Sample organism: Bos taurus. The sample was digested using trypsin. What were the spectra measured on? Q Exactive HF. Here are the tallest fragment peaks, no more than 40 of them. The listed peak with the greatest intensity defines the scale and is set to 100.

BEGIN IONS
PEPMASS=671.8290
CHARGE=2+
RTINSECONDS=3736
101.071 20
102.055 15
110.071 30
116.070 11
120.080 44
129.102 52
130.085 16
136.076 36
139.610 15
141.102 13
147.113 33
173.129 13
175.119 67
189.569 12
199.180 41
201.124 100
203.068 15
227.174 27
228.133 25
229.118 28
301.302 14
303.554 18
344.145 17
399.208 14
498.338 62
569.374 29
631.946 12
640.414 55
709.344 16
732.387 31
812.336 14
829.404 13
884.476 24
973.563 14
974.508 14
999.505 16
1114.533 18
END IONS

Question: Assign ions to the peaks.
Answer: y1 at 175.119; y4 at 498.338; y5 at 569.374; y6 at 640.414; y8 at 884.476; y9 at 999.505; y10 at 1114.533; b2 at 229.118; b3 at 344.145; a2 at 201.124; internal LL-CO at 199.180; internal LL at 227.174; imm. E at 102.055

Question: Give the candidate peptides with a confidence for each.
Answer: DLDDDEAAPLLR - 99%

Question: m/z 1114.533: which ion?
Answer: The peak at m/z 1114.533 comes from y10, that is, the last 10 residues (DDDEAAPLLR), charge 1+.

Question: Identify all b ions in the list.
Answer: b2 and b3.